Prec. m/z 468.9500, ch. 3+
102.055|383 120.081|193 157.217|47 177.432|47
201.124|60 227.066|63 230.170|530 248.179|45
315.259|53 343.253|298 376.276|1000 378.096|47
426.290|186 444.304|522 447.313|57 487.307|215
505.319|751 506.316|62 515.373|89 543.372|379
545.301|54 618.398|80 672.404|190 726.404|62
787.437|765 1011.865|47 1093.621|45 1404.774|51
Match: (tmt)-LTVEDLEK(tmt)
Estimated confidence: 99%
PTMs: a TMT 6/10/11-plex tag on the N-terminus and a TMT 6/10/11-plex tag on K8 | Chemical formula: C57[13C]8H111N11[15N]2O20 | Mass error: +0.3 ppm | Share of listed intensity explained: 87% | Backbone bonds with an ion: 7 of 7 | From protein: Microtubule-associated protein RP/EB family member 1 (MAPRE1, Q15691) | Residues: 205-212 | Taxon: Homo sapiens | Precursor neutral mass: 1403.828 Da
Annotated peaks: {"102.055": "imm E", "201.124": "int. TV", "230.170": "whole tag", "315.259": "a1", "343.253": "b1", "376.276": "y1", "426.290": "b2-H2O", "444.304": "b2", "487.307": "y2-H2O", "505.319": "y2", "515.373": "a3", "543.372": "b3", "618.398": "y3", "672.404": "b4", "787.437": "b5"}

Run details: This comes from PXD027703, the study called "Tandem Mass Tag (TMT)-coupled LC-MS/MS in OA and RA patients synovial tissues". The sample analysed here came from Homo sapiens. Conditions of this sample: run type: fraction series; material: synovial tissue; mixed groups: rheumatoid arthritis pools and osteoarthritis pools; extract: high pH reversed-phase peptide fraction. Digestion of the proteins employed trypsin. Instrument: Q Exactive, HCD.